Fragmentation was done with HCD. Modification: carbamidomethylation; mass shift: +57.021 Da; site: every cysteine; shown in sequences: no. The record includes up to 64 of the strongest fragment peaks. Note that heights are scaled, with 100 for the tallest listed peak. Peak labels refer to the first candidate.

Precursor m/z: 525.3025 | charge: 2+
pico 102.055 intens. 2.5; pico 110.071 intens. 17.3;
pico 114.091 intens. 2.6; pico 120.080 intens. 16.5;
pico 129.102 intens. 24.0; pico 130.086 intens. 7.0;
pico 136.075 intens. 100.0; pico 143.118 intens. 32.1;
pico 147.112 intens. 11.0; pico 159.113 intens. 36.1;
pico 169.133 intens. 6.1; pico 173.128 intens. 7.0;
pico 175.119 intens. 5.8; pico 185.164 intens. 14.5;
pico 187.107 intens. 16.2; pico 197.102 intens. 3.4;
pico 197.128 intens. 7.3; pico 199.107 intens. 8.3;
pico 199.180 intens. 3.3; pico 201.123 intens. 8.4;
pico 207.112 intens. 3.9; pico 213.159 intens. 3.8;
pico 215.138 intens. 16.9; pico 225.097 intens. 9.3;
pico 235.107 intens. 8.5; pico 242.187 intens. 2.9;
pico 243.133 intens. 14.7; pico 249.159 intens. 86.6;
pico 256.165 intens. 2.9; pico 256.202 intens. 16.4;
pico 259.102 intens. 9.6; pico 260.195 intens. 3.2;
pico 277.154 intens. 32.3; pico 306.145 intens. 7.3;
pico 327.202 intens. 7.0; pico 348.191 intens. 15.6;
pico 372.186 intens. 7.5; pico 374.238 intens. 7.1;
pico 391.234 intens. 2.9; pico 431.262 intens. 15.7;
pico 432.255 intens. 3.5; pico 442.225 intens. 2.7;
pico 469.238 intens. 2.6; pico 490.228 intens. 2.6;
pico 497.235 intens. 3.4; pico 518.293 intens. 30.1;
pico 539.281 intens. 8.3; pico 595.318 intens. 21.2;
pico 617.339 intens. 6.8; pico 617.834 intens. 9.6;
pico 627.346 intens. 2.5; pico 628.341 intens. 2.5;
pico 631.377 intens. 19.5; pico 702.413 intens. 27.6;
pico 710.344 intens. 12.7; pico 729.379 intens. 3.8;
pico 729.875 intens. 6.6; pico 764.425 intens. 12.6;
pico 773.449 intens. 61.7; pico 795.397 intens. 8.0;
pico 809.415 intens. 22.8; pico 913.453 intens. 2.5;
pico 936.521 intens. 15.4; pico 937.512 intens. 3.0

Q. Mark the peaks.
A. 147.112 is y1, 260.195 is y2, 374.238 is y3, 431.262 is y4, 518.293 is y5, 631.377 is y6, 702.413 is y7, 773.449 is y8, 936.521 is y9, 277.154 is b2, 348.191 is b3, 129.102 is y1-H2O, 130.086 is y1-NH3, 242.187 is y2-H2O, 249.159 is a2, 173.128 is internal LS-CO, 201.123 is internal LS, 207.112 is internal YA-CO, 235.107 is internal YA, 256.165 is internal AAL, 259.102 is internal SGN, 306.145 is internal YAA, 372.186 is internal LSGN, 136.075 is immonium Y

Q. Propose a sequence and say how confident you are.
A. IYAALSGNLK [99%]

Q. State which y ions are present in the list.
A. y1, y2, y3, y4, y5, y6, y7, y8 and y9.

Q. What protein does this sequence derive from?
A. Nuclear pore complex protein Nup107 (NUP107, P57740), residues 427 to 436.

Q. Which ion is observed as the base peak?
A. That's immonium Y at m/z 136.075, in other words the immonium ion of tyrosine.